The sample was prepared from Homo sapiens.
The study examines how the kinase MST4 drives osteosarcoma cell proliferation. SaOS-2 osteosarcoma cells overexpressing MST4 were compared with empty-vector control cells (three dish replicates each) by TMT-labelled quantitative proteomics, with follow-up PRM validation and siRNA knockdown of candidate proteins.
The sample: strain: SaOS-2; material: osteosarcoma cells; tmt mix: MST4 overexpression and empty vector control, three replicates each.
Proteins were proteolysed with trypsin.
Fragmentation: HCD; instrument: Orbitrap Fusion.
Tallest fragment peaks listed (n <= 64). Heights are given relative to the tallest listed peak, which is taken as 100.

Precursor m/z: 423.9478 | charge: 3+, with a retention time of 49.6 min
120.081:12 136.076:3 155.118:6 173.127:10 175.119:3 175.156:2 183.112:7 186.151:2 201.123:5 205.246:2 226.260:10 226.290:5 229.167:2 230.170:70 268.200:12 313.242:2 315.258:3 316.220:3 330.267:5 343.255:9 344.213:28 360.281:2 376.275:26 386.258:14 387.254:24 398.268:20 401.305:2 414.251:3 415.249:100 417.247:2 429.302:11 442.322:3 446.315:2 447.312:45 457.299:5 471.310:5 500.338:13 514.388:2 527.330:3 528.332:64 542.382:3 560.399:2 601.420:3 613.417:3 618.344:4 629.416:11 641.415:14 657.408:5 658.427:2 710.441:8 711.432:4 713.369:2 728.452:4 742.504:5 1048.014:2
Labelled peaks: internal-LS[Dehydrated]-CO (155.118), internal-LS[Dehydrated] (183.112), whole tag (230.170), a1 (316.220), b1 (344.213), y1 (376.275), a2 (387.254), b2 (415.249), y2-H2O (429.302), y2 (447.312), a3 (500.338), b3 (528.332), y3-H2O (542.382), y3 (560.399), y4 (629.416), b4 (641.415), b5 (710.441), y5 (742.504)
Likeliest peptide: [TMT6plex]-NALLS[Dehydrated]LAK[TMT6plex] - fair, 75%